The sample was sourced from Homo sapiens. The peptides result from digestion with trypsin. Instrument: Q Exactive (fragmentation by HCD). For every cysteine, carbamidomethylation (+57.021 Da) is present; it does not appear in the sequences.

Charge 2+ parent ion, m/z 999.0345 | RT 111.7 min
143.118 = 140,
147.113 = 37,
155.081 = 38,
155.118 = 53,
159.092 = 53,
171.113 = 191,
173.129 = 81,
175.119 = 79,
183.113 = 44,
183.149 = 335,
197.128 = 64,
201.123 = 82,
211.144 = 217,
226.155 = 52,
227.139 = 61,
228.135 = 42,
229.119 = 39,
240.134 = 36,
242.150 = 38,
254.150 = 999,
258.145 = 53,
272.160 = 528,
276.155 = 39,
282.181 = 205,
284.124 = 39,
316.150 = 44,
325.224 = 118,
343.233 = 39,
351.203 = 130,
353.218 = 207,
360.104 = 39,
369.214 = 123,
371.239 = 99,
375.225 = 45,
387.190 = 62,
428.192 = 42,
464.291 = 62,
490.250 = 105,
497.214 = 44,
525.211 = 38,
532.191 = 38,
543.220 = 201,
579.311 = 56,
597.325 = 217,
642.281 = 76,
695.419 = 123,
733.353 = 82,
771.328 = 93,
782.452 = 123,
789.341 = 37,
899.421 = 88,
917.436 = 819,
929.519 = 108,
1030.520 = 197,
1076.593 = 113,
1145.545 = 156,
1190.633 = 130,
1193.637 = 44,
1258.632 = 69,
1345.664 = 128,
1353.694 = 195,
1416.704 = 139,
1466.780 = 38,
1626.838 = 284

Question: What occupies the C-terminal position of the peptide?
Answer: That is lysine (K).

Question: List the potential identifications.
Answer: GLTVPIASIDIPSGWDVEK [99%]

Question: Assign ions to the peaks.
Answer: 147.113 y1 | 276.155 y2 | 375.225 y3 | 490.250 y4 | 733.353 y6 | 917.436 y8 | 1030.520 y9 | 1145.545 y10 | 1258.632 y11 | 1345.664 y12 | 1416.704 y13 | 1626.838 y15 | 171.113 b2 | 272.160 b3 | 258.145 y2-H2O | 899.421 y8-H2O | 254.150 b3-H2O | 353.218 b4-H2O | 143.118 a2 | 173.129 internal TV-CO | 183.113 internal TV-H2O | 183.149 internal PI-CO | 197.128 internal VP | 201.123 internal TV | 211.144 internal PI | 229.119 internal ID | 282.181 internal PIA | 316.150 internal SID | 369.214 internal PIAS | 387.190 internal ASID | 428.192 internal PSGW | 543.220 internal PSGWD | 597.325 internal PIASID | 159.092 Imm-W

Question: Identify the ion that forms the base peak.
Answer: The ion observed at m/z 254.150 is b3-H2O. It represents the first 3 residues (GLT), charge 1+ after loss of water.

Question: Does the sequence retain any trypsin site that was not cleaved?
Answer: Missed sites: 0.

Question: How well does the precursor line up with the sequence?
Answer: Expected m/z 999.0331; deviation +1.4 ppm.